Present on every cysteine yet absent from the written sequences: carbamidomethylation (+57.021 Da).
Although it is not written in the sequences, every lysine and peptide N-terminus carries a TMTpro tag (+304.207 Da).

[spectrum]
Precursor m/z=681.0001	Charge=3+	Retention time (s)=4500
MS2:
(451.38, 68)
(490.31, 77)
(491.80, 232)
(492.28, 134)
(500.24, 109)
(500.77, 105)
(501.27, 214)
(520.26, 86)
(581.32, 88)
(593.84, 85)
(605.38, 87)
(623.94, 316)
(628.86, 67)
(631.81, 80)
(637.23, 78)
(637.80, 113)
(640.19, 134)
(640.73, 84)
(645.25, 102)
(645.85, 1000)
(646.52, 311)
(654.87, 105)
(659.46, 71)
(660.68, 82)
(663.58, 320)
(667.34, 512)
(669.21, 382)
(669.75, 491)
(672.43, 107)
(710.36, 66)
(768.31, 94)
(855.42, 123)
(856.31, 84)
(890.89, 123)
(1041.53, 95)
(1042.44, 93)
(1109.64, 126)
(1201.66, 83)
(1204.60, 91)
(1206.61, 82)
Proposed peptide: FFAQTTGESYDDISR [good]
Calculated mass: 2039.9761 Da | Matched intensity: 16% | Bond coverage: 6 of 14 | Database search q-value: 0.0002 | Organism: Streptomyces formicae
Fragment ions:
490.31 y4
520.26 b7-H2O^2
581.32 b2-H2O
593.84 b8^2
605.38 y5
637.80 b9^2
768.31 y6
855.42 y7
856.31 y7+i
890.89 b13^2
1041.53 y9

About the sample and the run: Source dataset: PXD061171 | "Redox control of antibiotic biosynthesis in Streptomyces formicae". Sample: Streptomyces formicae. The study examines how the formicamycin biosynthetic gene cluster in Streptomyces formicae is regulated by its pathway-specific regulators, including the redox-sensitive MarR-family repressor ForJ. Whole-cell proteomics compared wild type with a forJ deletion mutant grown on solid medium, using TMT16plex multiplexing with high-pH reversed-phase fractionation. Sample conditions: material: whole-cell biomass; medium: SFM agar; time: 5 days growth. The proteins were cleaved with trypsin. The instrument in this experiment was Orbitrap Eclipse; ions were fragmented by CID. Expect fragment mass errors of up to 0.5 m/z.